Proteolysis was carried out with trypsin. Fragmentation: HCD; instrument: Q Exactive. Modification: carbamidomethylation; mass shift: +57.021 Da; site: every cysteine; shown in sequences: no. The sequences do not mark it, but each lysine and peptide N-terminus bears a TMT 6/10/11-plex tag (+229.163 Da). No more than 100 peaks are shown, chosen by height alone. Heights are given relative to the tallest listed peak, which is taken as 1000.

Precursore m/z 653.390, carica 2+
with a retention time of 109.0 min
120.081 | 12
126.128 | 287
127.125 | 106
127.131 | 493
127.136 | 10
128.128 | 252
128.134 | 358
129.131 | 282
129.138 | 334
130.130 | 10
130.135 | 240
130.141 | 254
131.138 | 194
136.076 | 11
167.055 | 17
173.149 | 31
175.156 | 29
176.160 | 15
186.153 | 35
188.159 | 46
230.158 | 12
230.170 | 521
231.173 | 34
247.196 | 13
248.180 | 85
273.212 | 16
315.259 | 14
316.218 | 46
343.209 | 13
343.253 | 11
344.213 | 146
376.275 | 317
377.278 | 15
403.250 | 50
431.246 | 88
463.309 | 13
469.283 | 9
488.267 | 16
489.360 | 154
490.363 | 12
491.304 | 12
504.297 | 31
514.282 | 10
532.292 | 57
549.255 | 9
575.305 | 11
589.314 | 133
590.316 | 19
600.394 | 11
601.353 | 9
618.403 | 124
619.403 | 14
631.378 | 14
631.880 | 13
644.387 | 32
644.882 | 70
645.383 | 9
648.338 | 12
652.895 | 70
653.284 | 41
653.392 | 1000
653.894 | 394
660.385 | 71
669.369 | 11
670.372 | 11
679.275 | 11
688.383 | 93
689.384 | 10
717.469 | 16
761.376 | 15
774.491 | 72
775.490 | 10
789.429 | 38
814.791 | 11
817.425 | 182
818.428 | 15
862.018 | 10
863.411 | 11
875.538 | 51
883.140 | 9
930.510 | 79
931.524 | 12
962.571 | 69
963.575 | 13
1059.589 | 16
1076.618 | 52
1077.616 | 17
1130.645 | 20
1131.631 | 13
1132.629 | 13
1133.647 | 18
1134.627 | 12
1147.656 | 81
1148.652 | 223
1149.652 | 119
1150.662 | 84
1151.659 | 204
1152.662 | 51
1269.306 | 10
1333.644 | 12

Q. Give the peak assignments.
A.
  126.128 reporter ion
  127.125 reporter ion
  127.131 reporter ion
  127.136 reporter ion
  128.128 reporter ion
  128.134 reporter ion
  129.131 reporter ion
  129.138 reporter ion
  130.130 reporter ion
  130.135 reporter ion
  130.141 reporter ion
  131.138 reporter ion
  230.170 tag ion
  231.173 tag ion 13C
  316.218 a1
  344.213 b1
  376.275 y1
  377.278 y1 13C
  403.250 a2
  431.246 b2
  489.360 y2
  490.363 y2 13C
  504.297 a3
  514.282 b3-H2O
  532.292 b3
  589.314 b4
  590.316 b4 13C
  600.394 y3-H2O
  618.403 y3
  619.403 y3 13C
  644.387 prec-H2O^2
  644.882 prec-NH3^2
  645.383 prec-NH3^2 13C
  653.392 prec^2
  653.894 prec^2 13C
  660.385 a5
  688.383 b5
  689.384 b5 13C
  717.469 y4
  774.491 y5
  775.490 y5 13C
  789.429 a6
  817.425 b6
  818.428 b6 13C
  875.538 y6
  930.510 b7
  962.571 y7
  963.575 y7 13C

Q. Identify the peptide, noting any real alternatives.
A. NSTGVEIK
Match confidence: very strong

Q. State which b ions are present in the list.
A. b1, b2, b3, b4, b5, b6 and b7.